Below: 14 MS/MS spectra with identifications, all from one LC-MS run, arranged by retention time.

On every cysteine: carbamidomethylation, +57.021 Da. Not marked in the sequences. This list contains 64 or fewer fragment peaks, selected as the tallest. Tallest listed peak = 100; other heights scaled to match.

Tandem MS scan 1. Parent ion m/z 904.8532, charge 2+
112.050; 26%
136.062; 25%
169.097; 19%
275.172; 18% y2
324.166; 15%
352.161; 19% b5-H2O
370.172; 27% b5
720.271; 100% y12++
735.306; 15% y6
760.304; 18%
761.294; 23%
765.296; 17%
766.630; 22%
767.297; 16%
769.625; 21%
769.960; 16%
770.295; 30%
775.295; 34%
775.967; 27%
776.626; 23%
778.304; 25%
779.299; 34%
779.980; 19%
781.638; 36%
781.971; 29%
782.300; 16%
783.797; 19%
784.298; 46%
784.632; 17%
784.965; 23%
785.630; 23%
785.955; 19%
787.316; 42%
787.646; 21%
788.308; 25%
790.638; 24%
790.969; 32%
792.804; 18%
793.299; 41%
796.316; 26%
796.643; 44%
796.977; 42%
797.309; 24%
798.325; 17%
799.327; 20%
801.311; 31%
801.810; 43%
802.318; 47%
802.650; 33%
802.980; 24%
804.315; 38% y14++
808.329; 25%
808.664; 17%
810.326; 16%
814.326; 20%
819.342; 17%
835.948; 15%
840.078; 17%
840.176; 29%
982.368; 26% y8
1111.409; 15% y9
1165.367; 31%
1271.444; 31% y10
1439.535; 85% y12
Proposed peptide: GGSPAPACESCNCADQK (prob. 0.90)
Share of listed intensity explained: 21% | Bond coverage: 7 of 16 | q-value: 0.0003 | Source protein: 2-(3-amino-3-carboxypropyl)histidine synthase subunit 1 (Dph1, Q5NCQ5) | Organism: Mus musculus

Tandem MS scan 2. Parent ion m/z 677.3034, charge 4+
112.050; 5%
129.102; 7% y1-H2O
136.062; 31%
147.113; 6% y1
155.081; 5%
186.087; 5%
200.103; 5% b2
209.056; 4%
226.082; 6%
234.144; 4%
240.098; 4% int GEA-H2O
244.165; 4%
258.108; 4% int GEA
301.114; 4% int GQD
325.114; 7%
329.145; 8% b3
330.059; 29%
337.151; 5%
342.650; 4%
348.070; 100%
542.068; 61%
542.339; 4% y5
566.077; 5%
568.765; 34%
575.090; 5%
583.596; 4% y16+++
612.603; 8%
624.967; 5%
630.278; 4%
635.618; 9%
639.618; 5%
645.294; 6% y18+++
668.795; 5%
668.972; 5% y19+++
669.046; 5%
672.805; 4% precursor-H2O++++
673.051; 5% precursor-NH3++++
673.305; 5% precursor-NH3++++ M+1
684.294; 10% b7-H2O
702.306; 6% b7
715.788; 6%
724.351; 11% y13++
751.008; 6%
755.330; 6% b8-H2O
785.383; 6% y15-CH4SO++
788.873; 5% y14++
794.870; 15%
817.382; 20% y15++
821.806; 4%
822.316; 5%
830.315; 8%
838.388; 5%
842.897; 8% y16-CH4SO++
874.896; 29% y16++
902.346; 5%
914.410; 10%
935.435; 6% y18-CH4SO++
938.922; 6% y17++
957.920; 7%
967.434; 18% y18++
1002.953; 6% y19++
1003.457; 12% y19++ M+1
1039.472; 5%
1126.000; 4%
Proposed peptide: QAEQSSAAGQDGEAGRM[+15.9949]DTEEARPAK (prob. 0.90)
Share of listed intensity explained: 34% | Bond coverage: 11 of 25 | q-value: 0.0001 | Source protein: RNA-binding protein PNO1 (Pno1, Q9CPS7) | Organism: Mus musculus

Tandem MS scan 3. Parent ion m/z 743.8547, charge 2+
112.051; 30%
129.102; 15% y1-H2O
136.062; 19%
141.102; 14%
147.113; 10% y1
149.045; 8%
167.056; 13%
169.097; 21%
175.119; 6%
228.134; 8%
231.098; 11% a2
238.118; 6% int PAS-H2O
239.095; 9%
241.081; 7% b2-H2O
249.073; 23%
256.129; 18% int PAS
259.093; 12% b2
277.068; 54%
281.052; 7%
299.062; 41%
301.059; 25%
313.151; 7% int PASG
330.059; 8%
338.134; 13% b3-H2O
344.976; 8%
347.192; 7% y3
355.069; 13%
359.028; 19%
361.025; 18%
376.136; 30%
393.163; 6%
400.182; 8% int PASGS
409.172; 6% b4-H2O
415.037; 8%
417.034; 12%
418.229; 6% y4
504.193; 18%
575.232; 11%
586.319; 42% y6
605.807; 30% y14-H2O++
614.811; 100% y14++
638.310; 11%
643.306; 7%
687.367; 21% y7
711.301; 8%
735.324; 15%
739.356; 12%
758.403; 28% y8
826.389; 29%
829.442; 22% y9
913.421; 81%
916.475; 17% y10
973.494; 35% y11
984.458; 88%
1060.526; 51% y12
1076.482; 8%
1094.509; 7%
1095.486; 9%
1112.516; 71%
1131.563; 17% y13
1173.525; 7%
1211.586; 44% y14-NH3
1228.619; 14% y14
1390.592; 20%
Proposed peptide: EEPASGSAATPAAAEK (prob. 0.99)
Share of listed intensity explained: 41% | Bond coverage: 12 of 15 | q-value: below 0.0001 | Source protein: Myristoylated alanine-rich C-kinase substrate (Marcks, P26645) | Organism: Mus musculus

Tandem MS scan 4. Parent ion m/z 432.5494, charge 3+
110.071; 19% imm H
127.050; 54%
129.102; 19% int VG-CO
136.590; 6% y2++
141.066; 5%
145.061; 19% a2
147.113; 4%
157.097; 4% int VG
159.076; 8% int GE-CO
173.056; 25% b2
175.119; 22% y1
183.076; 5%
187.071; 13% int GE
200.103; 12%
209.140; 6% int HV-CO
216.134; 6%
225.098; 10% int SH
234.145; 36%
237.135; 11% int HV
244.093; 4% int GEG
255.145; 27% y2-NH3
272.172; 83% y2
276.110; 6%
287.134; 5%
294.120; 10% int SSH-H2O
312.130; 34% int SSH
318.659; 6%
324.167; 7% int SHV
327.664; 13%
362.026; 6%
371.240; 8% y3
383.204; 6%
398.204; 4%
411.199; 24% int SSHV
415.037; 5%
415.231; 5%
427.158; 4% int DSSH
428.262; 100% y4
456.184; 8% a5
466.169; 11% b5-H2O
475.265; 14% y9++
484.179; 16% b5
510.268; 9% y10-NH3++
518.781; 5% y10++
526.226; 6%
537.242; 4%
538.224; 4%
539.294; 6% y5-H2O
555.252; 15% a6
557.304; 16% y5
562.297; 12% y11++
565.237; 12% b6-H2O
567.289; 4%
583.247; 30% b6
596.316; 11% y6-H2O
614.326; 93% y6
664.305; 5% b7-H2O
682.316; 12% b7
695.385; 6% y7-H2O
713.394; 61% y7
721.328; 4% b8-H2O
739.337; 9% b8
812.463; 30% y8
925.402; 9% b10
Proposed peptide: GDSSHVVGEGVPR (prob. 0.99)
Share of listed intensity explained: 81% | Bond coverage: 11 of 12 | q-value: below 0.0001 | Source protein: Biogenesis of lysosome-related organelles complex 1 subunit 4 (Bloc1s4, Q8VED2) | Organism: Mus musculus

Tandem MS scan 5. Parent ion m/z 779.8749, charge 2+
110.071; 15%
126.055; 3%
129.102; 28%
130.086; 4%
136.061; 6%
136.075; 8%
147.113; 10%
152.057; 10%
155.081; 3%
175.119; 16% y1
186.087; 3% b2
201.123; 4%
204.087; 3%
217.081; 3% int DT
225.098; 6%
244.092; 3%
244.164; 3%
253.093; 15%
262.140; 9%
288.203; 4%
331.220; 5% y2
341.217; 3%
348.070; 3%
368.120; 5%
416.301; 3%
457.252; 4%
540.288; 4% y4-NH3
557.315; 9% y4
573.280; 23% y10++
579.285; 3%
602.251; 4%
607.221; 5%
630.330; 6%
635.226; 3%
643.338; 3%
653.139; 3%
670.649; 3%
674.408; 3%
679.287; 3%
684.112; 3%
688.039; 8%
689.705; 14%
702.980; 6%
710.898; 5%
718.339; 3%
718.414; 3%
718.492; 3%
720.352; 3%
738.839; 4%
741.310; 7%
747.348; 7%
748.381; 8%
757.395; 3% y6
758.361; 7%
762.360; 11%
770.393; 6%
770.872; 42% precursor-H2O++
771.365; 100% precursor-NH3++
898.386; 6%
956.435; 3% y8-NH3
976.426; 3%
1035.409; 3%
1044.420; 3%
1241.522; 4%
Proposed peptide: QGLDTASEAEPERR (prob. 0.90)
Share of listed intensity explained: 41% | Bond coverage: 6 of 13 | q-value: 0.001 | Source protein: Protein FAM83H (Fam83h, Q148V8) | Organism: Mus musculus

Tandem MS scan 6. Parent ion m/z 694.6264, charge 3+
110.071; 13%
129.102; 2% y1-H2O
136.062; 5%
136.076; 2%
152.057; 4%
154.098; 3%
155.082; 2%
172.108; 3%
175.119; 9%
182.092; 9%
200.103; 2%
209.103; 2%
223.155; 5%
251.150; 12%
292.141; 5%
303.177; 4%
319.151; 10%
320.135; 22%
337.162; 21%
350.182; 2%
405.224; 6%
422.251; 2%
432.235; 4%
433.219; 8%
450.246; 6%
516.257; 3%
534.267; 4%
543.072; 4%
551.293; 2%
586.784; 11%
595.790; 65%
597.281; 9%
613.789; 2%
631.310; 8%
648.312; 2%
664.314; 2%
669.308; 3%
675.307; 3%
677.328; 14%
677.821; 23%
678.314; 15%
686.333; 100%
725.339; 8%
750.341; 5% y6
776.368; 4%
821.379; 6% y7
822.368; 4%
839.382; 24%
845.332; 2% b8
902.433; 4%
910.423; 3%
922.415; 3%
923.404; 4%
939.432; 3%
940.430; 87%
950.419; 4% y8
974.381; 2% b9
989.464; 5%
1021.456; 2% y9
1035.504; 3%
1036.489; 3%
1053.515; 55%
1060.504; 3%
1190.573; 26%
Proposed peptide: GDRGEESNESAEASSNWEK (prob. 0.90)
Share of listed intensity explained: 4% | Bond coverage: 6 of 18 | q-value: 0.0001 | Source protein: SWI/SNF-related matrix-associated actin-dependent regulator of chromatin subfamily A containing DEAD/H box 1 (Smarcad1, Q04692) | Organism: Mus musculus
Another precursor seems to contribute: QAHLTNQYMQR, 2+, precursor 695.34. Ions: 175.119 y1, 200.103 b2, 303.177 y2, 337.162 b3, 450.246 b4, 551.293 b5, 597.281 y4, 725.339 y5, 839.382 y6, 940.430 y7, 1053.515 y8, 1190.573 y9

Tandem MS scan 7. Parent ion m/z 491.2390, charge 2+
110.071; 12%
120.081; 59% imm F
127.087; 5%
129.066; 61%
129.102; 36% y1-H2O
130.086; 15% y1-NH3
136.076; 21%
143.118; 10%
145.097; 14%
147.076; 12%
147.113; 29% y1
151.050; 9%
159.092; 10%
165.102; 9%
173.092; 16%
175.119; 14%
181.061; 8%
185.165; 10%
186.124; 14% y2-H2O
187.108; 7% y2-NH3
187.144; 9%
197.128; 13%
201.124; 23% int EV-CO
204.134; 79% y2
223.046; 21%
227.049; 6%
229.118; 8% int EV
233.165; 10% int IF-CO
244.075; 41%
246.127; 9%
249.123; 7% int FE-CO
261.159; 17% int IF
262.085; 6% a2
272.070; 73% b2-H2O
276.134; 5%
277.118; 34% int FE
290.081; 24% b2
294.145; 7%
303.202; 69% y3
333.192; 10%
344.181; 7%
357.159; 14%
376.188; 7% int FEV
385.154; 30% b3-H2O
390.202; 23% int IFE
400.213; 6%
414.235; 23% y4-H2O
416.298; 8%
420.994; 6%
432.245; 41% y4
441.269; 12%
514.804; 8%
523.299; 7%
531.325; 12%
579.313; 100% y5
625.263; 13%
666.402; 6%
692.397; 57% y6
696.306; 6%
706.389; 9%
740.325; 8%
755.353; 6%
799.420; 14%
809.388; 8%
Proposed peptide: ECIFEVGK (prob. 0.99)
Share of listed intensity explained: 62% | Bond coverage: 6 of 7 | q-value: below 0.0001 | Source protein: E3 ubiquitin-protein ligase TRIM21 (Trim21, Q62191) | Organism: Mus musculus

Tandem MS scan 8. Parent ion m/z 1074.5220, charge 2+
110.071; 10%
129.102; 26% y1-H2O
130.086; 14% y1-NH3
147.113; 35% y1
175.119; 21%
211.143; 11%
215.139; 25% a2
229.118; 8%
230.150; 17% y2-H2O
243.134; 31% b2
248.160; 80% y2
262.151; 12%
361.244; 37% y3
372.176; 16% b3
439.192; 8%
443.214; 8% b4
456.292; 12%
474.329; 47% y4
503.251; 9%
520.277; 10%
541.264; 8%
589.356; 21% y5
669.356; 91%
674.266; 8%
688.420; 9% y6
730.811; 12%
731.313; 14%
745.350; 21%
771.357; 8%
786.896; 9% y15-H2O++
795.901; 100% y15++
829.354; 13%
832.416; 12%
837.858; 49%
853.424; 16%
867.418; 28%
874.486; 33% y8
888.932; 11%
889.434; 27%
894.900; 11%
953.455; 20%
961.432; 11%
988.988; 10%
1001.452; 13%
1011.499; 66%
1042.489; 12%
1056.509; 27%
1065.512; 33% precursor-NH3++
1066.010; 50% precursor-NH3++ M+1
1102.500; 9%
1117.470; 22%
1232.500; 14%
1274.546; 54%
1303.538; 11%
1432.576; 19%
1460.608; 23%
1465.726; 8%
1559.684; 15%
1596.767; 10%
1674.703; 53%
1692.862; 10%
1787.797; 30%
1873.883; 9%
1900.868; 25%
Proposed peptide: IEEANGRETTGDGEVDLLTK at M+1 (prob. 0.90)
Share of listed intensity explained: 40% | Bond coverage: 11 of 19

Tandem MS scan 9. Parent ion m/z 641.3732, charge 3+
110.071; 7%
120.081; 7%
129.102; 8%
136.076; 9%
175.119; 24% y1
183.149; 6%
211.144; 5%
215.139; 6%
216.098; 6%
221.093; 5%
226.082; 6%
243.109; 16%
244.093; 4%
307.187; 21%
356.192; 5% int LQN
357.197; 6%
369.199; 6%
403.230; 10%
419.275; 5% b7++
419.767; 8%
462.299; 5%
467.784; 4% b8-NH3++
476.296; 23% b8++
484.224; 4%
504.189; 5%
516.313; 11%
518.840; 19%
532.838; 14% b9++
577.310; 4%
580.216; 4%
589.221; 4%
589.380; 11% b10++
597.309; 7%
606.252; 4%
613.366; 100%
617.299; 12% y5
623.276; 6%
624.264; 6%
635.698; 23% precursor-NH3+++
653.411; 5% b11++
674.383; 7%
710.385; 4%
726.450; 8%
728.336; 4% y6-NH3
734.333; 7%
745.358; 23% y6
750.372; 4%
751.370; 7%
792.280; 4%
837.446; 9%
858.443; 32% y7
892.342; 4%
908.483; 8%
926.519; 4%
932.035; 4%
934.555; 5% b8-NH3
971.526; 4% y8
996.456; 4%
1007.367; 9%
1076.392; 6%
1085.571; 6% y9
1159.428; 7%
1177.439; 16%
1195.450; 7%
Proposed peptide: RRVVLVNNILQNAQER (prob. 0.90)
Share of listed intensity explained: 31% | Bond coverage: 6 of 15 | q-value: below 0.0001 | Source protein: SNARE-associated protein Snapin (Snapin, Q9Z266) | Organism: Mus musculus

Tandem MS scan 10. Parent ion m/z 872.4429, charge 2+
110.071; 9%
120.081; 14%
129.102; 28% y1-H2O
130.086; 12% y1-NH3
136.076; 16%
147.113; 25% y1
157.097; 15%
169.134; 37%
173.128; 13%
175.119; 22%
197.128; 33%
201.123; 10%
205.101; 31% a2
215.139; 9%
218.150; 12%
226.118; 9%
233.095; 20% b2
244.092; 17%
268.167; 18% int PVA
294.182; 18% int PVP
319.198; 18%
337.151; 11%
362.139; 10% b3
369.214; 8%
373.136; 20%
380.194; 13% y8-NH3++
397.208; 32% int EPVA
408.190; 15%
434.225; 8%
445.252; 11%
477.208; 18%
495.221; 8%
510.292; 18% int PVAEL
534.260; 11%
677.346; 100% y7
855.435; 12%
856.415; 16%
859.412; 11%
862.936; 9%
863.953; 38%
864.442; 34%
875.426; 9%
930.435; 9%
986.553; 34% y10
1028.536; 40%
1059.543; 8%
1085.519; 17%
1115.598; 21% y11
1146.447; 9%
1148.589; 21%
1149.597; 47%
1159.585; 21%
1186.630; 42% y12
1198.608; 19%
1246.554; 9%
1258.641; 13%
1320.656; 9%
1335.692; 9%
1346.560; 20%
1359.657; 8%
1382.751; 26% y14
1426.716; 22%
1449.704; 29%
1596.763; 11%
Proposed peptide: TMEPVAELPVPSATSSK (prob. 0.90)
Share of listed intensity explained: 36% | Bond coverage: 7 of 16 | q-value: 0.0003 | Source protein: DNA-directed RNA polymerase I subunit RPA34 (Polr1g, Q76KJ5) | Organism: Mus musculus

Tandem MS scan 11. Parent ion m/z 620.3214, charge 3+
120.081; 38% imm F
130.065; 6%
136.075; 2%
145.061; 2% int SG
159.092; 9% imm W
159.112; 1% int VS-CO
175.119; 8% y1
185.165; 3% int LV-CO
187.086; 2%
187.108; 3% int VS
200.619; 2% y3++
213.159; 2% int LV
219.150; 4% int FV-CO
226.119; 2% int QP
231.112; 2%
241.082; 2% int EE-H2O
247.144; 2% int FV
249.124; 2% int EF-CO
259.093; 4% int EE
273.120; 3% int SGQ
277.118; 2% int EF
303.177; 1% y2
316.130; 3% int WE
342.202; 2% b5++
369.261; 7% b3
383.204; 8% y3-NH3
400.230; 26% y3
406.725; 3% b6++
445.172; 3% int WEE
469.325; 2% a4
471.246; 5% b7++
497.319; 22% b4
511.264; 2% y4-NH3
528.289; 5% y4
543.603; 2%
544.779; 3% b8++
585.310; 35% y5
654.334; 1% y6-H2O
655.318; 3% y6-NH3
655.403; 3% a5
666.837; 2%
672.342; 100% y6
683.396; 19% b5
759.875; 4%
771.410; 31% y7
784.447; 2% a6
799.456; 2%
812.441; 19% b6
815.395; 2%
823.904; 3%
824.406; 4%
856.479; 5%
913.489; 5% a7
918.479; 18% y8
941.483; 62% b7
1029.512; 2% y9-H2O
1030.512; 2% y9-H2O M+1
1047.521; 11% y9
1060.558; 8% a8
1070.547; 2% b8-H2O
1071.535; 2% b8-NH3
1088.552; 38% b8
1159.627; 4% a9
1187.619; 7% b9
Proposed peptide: RLVQWEEFVSGQPQR (prob. 0.99)
Share of listed intensity explained: 94% | Bond coverage: 12 of 14 | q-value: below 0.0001 | Source protein: Biogenesis of lysosome-related organelles complex 1 subunit 5 (Bloc1s5, Q8R015) | Organism: Mus musculus

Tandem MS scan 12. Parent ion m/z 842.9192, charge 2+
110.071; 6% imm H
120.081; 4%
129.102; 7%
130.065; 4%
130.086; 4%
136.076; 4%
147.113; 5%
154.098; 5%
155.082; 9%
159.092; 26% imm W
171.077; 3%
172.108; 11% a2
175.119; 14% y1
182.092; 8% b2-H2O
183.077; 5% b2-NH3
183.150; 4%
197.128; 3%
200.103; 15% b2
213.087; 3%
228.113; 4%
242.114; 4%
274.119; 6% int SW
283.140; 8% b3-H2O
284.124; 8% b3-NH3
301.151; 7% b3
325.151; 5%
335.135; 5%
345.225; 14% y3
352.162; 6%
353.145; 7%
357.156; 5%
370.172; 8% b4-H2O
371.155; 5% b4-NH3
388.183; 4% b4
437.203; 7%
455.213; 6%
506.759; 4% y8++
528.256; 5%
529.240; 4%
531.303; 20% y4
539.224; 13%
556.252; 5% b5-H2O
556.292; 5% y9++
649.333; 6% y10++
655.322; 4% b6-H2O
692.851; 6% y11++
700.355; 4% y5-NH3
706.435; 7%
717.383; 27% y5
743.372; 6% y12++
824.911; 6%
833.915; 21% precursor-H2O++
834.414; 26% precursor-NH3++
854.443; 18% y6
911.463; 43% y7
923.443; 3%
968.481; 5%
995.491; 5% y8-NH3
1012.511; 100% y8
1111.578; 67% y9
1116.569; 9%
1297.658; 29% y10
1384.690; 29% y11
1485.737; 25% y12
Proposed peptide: QATSWVTGHWWGLR (prob. 0.99)
Share of listed intensity explained: 79% | Bond coverage: 11 of 13 | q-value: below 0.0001

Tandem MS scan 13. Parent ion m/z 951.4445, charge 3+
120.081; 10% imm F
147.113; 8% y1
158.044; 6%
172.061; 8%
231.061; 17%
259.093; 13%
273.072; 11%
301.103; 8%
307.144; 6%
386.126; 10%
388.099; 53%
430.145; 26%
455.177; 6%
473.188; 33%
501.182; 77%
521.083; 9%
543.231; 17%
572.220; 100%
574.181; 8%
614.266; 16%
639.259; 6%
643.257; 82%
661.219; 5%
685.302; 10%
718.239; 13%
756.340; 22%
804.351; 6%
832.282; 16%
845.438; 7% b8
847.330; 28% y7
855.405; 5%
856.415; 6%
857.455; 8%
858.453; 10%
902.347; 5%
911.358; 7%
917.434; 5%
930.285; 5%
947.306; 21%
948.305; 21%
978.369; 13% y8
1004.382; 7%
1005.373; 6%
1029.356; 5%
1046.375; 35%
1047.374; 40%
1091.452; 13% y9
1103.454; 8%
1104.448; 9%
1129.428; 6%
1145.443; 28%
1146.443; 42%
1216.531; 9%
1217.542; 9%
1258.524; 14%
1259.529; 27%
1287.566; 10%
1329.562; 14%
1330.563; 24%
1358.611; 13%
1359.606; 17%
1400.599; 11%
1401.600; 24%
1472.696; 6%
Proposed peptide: EISPFSALPDSTFQQILMPDEDDEK (prob. 0.90)
Share of listed intensity explained: 7% | Bond coverage: 5 of 24 | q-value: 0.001 | Source protein: F-box only protein 30 (Fbxo30, Q8BJL1) | Organism: Mus musculus

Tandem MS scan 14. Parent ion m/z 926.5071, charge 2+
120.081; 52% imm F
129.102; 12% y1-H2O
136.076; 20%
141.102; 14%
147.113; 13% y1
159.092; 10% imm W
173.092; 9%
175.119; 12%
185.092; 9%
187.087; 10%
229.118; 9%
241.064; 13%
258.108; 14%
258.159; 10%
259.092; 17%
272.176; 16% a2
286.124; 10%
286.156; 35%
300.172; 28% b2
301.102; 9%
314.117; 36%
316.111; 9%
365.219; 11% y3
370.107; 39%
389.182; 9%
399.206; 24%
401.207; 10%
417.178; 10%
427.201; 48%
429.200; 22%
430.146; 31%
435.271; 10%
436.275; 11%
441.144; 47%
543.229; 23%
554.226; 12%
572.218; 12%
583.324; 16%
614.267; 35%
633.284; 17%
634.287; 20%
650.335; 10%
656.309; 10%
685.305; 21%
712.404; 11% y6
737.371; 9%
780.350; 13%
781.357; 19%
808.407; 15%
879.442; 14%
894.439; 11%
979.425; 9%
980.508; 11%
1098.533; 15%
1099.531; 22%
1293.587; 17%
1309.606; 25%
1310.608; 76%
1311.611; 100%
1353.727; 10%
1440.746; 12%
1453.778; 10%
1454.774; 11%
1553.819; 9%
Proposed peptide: IWISNGGLADIFTVFAK (prob. 0.90)
Share of listed intensity explained: 12% | Bond coverage: 4 of 16 | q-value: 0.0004 | Source protein: Very long-chain specific acyl-CoA dehydrogenase, mitochondrial (Acadvl, P50544) | Organism: Mus musculus

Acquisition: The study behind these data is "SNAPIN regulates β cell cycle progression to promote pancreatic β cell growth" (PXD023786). Taxonomy: Mus musculus. Anti-Flag immunoprecipitation eluates from Min6 cells were reduced with DTT, alkylated with iodoacetamide, digested with trypsin on 10 kDa filters (FASP), desalted on StageTips, and analysed by shotgun LC-MS/MS on an Orbitrap Fusion Lumos. Conditions of this sample: strain: Min6; material: pancreatic beta cell line cells; treatment: anti-Flag pull-down; extract: Flag immunoprecipitation eluate. Digestion of the proteins employed trypsin. Instrument: Orbitrap Fusion Lumos, HCD.